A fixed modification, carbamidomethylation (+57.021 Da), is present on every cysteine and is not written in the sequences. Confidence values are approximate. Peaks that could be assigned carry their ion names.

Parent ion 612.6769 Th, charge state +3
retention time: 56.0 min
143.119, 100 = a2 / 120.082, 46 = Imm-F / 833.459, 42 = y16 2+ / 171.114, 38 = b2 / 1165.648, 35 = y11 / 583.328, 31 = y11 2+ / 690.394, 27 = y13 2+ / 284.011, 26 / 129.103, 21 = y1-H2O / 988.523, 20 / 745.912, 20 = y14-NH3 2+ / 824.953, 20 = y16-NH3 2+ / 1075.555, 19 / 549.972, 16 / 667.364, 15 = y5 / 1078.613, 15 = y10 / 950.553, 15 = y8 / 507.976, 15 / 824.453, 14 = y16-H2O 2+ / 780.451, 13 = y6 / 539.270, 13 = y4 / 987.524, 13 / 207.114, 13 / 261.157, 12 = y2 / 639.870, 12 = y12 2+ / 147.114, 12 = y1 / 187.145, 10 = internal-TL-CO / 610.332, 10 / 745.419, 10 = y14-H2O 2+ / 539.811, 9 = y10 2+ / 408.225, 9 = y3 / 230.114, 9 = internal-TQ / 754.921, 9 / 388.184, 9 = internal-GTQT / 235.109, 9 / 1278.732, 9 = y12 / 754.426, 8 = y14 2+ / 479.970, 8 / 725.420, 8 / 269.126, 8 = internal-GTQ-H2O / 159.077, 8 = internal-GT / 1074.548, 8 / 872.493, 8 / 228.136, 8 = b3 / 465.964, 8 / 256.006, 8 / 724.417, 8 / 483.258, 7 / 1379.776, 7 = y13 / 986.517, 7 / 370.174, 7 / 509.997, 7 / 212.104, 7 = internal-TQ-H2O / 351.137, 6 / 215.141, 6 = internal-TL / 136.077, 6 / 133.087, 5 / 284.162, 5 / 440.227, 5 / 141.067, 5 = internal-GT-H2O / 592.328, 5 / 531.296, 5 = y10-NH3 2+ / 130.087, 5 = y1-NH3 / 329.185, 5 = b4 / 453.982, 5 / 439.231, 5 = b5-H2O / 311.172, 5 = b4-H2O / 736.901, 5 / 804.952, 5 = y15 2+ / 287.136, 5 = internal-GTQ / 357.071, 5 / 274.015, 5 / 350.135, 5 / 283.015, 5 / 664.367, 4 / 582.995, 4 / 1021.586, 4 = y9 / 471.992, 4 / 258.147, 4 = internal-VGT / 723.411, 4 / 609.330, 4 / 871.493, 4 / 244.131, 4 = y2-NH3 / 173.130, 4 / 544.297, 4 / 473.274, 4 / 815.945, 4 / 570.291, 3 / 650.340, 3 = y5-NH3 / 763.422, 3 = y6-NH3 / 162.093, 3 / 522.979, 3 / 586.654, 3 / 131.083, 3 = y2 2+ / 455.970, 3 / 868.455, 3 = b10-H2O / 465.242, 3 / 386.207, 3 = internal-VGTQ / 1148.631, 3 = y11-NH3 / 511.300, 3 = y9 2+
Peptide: AVGTQTLSGAGLLKMFNK
Chance of being right: 0.99
Close rivals: none found
Modifications: none | Monoisotopic mass: 1834.9975 Da | Explained intensity: 66% | Cleavages seen: 15 of 17 | Protein: Sorting nexin-1 (SNX1, Q13596) | Protein's organism: Homo sapiens | Observed mass: 1835.009 Da | Residues whose order the peaks leave open: A1-V2, G11-L12

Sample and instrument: Species: Homo sapiens. Enzyme used for proteolysis: trypsin. How were the ions fragmented? By HCD.